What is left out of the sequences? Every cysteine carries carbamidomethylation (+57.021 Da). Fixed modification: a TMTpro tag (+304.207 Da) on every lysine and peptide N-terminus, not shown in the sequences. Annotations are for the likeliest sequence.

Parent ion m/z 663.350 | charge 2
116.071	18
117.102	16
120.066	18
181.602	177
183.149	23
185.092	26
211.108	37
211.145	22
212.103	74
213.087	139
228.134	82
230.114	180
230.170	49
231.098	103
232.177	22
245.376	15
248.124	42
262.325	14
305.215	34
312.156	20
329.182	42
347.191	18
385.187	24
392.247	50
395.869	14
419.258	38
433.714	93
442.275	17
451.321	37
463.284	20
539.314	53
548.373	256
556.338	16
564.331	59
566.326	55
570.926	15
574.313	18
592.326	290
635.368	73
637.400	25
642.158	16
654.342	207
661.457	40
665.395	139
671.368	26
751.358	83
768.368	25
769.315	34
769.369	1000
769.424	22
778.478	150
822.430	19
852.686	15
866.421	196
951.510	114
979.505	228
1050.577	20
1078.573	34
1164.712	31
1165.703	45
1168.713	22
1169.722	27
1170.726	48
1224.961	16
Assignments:
120.066	y_1
248.124	y_2
347.191	y_3
392.247	b_1
539.314	b_2
654.342	b_3
769.369	b_4
866.421	b_5
979.505	b_6
1078.573	b_7
230.114	y_2-H2O
231.098	y_2-NH3
329.182	y_3-H2O
751.358	b_4-H2O
951.510	a_6
1050.577	a_7
183.149	internal PI-CO
185.092	internal DP-CO
211.145	internal PI
213.087	internal DP
228.134	internal VQ
305.215	whole tag
Peptide: SFDDPIVQT (very strong)
Modifications: only the fixed ones; Chemical formula: C53[13C]7H93N11[15N]2O20; Theoretical neutral mass: 1324.6835 Da; Intensity explained: 56%; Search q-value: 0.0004; Observed mass: 1324.685 Da; Order not fixed by the main ion series: none

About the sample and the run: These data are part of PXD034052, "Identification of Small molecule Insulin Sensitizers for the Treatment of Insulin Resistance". This one is from Mus musculus. The sample: multiplex: pooled TMTpro-16plex channels of mixed experimental conditions. Protease: trypsin. Instrument = Orbitrap Eclipse; fragmentation = HCD.